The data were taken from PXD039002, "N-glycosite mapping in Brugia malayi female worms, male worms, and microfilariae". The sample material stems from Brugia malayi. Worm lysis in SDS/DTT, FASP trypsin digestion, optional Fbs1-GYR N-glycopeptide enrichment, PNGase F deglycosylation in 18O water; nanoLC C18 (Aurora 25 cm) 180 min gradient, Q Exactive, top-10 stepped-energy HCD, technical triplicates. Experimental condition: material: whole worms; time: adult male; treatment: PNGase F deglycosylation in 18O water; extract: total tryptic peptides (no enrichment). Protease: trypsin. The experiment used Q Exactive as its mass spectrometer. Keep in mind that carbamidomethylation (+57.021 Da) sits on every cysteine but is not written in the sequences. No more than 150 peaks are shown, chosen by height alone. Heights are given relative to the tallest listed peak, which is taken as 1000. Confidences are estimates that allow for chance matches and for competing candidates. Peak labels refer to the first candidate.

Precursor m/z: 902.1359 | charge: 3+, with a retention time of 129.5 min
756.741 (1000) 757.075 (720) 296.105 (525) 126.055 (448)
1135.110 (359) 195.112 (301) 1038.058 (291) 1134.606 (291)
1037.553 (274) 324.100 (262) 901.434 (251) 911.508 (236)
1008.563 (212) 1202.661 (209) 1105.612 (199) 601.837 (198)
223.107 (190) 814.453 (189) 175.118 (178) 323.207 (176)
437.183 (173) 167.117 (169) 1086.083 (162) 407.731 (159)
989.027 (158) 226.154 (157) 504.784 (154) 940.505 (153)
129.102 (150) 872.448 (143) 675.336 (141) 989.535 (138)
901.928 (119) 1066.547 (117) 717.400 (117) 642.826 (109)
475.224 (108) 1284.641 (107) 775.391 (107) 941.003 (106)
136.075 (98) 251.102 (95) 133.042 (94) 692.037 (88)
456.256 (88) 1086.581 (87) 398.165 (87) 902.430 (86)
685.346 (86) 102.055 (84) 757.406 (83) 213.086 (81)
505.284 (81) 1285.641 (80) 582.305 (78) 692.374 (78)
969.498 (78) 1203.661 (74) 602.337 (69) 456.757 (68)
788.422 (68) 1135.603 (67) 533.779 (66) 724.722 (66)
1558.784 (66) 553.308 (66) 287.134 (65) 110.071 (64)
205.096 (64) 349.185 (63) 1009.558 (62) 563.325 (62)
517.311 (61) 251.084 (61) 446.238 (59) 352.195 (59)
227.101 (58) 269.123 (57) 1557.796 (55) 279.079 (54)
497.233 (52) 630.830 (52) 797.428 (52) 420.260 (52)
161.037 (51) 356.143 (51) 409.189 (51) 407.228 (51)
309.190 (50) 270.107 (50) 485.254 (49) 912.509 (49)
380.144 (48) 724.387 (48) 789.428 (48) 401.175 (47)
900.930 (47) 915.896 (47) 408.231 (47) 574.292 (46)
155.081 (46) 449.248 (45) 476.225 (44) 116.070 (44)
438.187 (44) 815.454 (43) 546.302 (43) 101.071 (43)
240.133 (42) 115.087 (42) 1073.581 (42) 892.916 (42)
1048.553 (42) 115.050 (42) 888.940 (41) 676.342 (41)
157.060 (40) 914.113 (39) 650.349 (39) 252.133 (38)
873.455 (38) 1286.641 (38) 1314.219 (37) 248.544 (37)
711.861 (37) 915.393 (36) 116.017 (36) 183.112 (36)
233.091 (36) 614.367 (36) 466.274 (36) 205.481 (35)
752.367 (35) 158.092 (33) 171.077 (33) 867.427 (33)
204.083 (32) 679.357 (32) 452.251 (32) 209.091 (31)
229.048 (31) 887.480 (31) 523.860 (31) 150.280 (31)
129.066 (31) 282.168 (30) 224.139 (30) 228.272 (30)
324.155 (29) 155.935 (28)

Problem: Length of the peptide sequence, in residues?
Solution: The peptide is 25 residues long.

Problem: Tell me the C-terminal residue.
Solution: Arginine, symbol R.

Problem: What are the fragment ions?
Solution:
102.055,imm. E
133.042,a1
136.075,imm. Y
155.081,PG internal
158.092,y1-NH3
167.117,PP-CO internal
175.118,y1
195.112,PP internal
209.091,PE-H2O internal
226.154,PK internal
227.101,PE internal
252.133,PPG internal
282.168,y5++
296.105,a2
323.207,PPK internal
324.100,b2
324.155,EPP internal
349.185,PPPG internal
352.195,y3-NH3
356.143,PEE internal
407.731,y8++
408.231,y8++ M+1
409.189,a3
420.260,PPPK internal
437.183,b3
438.187,b3 M+1
446.238,PPPPG internal
449.248,y4-NH3
452.251,PKPE internal
456.256,y9++
456.757,y9++ M+1
466.274,y4
504.784,y10++
505.284,y10++ M+1
517.311,PPPPK internal
546.302,y5-NH3
553.308,y11++
563.325,y5
601.837,y12++
602.337,y12++ M+1
614.367,PPPPPK internal
717.400,y7
756.741,y22+++
757.075,y22+++ M+1
757.406,y22+++ M+2
797.428,y8-NH3
814.453,y8
815.454,y8 M+1
888.940,b16-NH3++
911.508,y9
912.509,y9 M+1
940.505,y18++
941.003,y18++ M+1
989.027,y19++
989.535,y19++ M+1
1008.563,y10
1009.558,y10 M+1
1037.553,y20++
1038.058,y20++ M+1
1086.083,y21++
1086.581,y21++ M+1
1105.612,y11
1134.606,y22++
1135.110,y22++ M+1
1135.603,y22++ M+2
1202.661,y12
1203.661,y12 M+1
1557.796,y15

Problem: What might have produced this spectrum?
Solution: CYIPPPPPPKPEEPPPPPPGPPPPR
Confidence: near certain, 99%
Other contenders: none